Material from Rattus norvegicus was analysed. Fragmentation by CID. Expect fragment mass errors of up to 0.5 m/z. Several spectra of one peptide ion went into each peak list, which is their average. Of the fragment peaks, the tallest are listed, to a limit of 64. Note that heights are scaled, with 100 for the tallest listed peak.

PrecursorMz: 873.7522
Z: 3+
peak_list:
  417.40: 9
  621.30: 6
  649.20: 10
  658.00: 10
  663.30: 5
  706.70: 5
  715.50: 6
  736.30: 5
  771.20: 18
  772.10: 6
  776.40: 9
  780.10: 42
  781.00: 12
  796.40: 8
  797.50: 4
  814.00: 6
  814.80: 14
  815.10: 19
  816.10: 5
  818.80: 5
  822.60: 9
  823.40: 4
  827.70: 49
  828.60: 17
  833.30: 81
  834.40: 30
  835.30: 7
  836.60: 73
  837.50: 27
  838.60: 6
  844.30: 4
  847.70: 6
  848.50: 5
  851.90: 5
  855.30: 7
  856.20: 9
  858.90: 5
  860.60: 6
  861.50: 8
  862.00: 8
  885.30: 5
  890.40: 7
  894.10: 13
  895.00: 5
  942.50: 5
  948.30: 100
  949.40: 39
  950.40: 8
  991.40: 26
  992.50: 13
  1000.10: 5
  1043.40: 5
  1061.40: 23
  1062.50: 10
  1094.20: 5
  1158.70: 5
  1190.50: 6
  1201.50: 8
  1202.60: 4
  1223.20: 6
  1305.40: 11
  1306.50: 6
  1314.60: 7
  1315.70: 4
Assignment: RLDDYLNTPLLDEIDPDSTEER
Est. probability: 0.99
Alternative assignments: -
Modified residues: none; Elemental formula: C111H175N29O44; Calculated monoisotopic mass: 2618.2348 Da; Backbone bonds with an ion: 14 of 21; Source protein: Chloride intracellular channel protein 2 (Clic2, Q5M883); Location: 145-166; Protein's organism: Rattus norvegicus; Residues whose order the peaks leave open: R1-Y5, P9-L10, S18-T19, E21-R22
Peak identities:
621.30 y5
736.30 y6
833.30 y7
417.40 y7²⁺
948.30 y8
1061.40 y9
1190.50 y10
1305.40 y11
815.10 y14²⁺
663.30 b5
776.40 b6
890.40 b7
991.40 b8
1201.50 b10
1314.60 b11
658.00 b11²⁺
715.50 b12²⁺
780.10 b13²⁺
836.60 b14²⁺
894.10 b15²⁺
942.50 b16²⁺
1000.10 b17²⁺
1094.20 b19²⁺
1158.70 b20²⁺
834.40 y7 isotope
949.40 y8 isotope
992.50 b8 isotope
1062.50 y9 isotope
1202.60 b10 isotope
1306.50 y11 isotope
1315.70 b11 isotope